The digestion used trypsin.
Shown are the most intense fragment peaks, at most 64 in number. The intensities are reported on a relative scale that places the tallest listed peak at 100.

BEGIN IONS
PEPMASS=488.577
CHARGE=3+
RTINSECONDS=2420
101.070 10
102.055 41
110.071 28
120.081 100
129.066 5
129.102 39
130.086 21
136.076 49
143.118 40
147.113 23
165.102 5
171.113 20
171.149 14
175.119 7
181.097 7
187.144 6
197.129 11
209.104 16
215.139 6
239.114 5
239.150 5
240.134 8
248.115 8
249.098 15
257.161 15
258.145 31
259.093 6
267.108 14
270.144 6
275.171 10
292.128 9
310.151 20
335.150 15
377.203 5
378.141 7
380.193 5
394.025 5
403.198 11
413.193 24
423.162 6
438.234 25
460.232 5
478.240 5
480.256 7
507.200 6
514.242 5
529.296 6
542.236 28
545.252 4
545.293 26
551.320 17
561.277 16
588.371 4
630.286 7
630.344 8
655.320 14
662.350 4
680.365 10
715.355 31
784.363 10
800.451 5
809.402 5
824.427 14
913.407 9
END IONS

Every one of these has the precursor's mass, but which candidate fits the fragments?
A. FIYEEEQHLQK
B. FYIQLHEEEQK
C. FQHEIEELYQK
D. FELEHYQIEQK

Option: C; peptide: FQHEIEELYQK.

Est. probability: 99%
Peak assignments: {"101.070": "immonium Q", "102.055": "immonium E", "110.071": "immonium H", "120.081": "immonium F", "129.102": "y1-H2O", "130.086": "y1-NH3", "136.076": "immonium Y", "147.113": "y1", "239.114": "int(HE-CO)", "249.098": "int(HE-H2O)", "257.161": "y2-H2O", "258.145": "y2-NH3", "259.093": "int(EE)", "267.108": "int(HE)", "275.171": "y2", "292.128": "int(YQ)", "380.193": "int(HEI)", "413.193": "b3", "438.234": "y3", "514.242": "a4", "542.236": "b4", "551.320": "y4", "655.320": "b5", "662.350": "y5-H2O", "680.365": "y5", "784.363": "b6", "809.402": "y6", "913.407": "b7"}